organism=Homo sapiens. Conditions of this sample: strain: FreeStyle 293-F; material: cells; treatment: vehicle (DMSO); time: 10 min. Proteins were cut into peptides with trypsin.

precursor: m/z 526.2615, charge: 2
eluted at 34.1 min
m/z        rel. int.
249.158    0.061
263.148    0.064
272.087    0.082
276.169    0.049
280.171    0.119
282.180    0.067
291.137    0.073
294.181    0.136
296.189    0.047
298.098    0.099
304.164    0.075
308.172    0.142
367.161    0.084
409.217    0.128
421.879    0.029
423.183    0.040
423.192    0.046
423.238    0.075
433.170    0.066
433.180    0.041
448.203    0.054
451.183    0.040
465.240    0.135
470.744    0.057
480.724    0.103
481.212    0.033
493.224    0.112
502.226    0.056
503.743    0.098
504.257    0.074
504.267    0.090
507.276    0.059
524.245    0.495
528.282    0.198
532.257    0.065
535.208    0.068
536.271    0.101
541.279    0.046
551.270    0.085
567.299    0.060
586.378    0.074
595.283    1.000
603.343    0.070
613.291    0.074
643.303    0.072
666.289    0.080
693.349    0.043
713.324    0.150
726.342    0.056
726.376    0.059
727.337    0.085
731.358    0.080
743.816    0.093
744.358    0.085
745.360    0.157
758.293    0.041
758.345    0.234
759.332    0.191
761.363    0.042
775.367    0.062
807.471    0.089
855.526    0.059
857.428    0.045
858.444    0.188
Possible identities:
  [+57.0215]-HLTDAYFK, more likely than not
  H[+57.0215]LTDAYFK, less likely
From protein: Large ribosomal subunit protein eL6 (RPL6, Q02878) | Protein positions: 211-218 | Measured neutral mass: 1050.508 Da
Annotated peaks for the leading candidate:
  294.18 y2
  528.28 y4
  643.30 y5
  744.36 y6
  857.43 y7
  308.17 b2
  409.22 b3
  524.25 b4
  595.28 b5
  758.35 b6
  276.17 y2-H2O
  726.34 y6-H2O
  727.34 y6-NH3
  280.17 a2
  451.18 internal-TDAY